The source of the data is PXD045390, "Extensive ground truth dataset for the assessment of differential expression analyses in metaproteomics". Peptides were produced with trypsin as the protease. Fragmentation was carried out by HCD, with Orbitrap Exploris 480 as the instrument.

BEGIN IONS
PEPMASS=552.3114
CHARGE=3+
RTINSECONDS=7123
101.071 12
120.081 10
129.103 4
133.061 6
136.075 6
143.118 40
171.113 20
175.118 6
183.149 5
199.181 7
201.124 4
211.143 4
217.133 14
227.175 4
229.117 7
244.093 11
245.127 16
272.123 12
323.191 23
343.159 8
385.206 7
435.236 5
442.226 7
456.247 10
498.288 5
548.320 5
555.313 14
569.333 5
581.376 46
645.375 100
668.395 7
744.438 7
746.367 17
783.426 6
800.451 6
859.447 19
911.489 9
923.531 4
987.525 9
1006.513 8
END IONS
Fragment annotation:
y1 +R	175.118
y3 +M(+15.99)L	435.236
y4 +L	548.320
y5 +P	645.375
y5^2+	323.191
y6 +V	744.438
y8 +DQ	987.525
b2 +AV	171.113
b4 +GD	343.159
b5 +V	442.226
b6 +L	555.313
b7 +I	668.395
b8 +D	783.426
b9 +Q	911.489
y5-CH4SO	581.376
y8-CH4SO	923.531
a2	143.118
int. PL-CO	183.149
int. LI-CO	199.181
int. ID-CO	201.124
int. PL	211.143
int. LI	227.175
int. ID	229.117
int. DQ	244.093
int. VGD	272.123
int. GDVL	385.206
int. IDQV	456.247
imm. Q	101.071
Peptide call: AVGDVLIDQVPLM(+15.99)LR [0.99]
Precursor error: -0.0 ppm
Explained intensity: 78%
Cleavages seen: 11 of 14
Observed mass: 1653.912 Da
Residues whose order the peaks leave open: A1-V2, G3-D4, M13-L14